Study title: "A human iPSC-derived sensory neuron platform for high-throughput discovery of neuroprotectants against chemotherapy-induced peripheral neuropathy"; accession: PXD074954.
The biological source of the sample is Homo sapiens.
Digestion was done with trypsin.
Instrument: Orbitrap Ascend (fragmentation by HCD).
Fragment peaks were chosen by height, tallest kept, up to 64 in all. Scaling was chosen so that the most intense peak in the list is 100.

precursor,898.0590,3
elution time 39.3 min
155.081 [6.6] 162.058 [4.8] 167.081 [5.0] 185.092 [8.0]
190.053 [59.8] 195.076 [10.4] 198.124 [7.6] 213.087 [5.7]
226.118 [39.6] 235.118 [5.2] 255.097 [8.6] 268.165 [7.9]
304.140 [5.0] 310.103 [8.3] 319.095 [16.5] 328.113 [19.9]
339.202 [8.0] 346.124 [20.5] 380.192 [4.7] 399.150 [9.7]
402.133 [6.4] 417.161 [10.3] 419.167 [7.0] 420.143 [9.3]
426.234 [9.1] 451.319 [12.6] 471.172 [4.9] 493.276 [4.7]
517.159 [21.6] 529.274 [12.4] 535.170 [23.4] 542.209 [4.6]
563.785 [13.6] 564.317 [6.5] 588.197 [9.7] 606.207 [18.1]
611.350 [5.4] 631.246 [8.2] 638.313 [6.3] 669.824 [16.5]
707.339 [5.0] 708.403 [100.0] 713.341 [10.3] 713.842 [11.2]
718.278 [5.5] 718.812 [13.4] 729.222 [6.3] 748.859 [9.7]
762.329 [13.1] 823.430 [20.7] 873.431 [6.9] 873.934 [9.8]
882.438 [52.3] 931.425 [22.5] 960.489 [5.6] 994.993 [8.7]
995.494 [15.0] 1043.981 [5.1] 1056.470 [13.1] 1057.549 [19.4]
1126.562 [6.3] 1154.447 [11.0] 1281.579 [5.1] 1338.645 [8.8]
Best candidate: [Acetyl]-M[Oxidation]ETDAPQPGLASPDS[Phospho]PHDPC[Carbamidomethyl]K[TMTpro]
Estimated confidence: 99%
PTMs: acetylation on the N-terminus, oxidation on M1, phosphorylation on S15, carbamidomethylation on C20 and a TMTpro tag on K21 | Formula: C103[13C]7H172N27[15N]2O43PS2 | Calculated monoisotopic mass: 2691.1518 Da | Intensity explained: 87% | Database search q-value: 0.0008 | Source protein: RNA-binding protein Musashi homolog 1 (MSI1, O43347) | Residues: 1-21
Identified fragments: 155.081 internal-PG, 162.058 a1, 167.081 internal-SP-H2O, 185.092 internal-SP, 190.053 b1, 198.124 internal-PQ-CO, 213.087 internal-PD, 226.118 internal-PQ, 235.118 internal-PH, 255.097 b2-CH4SO, 268.165 internal-PGL, 319.095 b2, 328.113 internal-ETD-H2O, 339.202 internal-PGLA, 346.124 internal-ETD, 380.192 internal-PQPG, 402.133 b3-H2O, 417.161 internal-ETDA, 420.143 b3, 426.234 internal-PGLAS, 451.319 y1, 471.172 b4-CH4SO, 493.276 internal-PQPGL, 517.159 b4-H2O, 529.274 y6 2+, 535.170 b4, 542.209 b5-CH4SO, 563.785 y7-H3PO4 2+, 564.317 internal-PQPGLA, 588.197 b5-H2O, 606.207 b5, 611.350 y2, 669.824 y9-H3PO4 2+, 708.403 y3, 713.341 y10-H3PO4 2+, 713.842 y10-H3PO4 2+ M+1, 718.812 y9 2+, 729.222 internal-PDS[Phospho]PHD, 748.859 y11-H3PO4 2+, 762.329 y10 2+, 823.430 y4, 882.438 y14-H3PO4 2+, 931.425 y14 2+, 960.489 y5, 994.993 y16-H3PO4 2+, 995.494 y16-H3PO4 2+ M+1, 1043.981 y16 2+, 1057.549 y6, 1126.562 y7-H3PO4, 1338.645 y9-H3PO4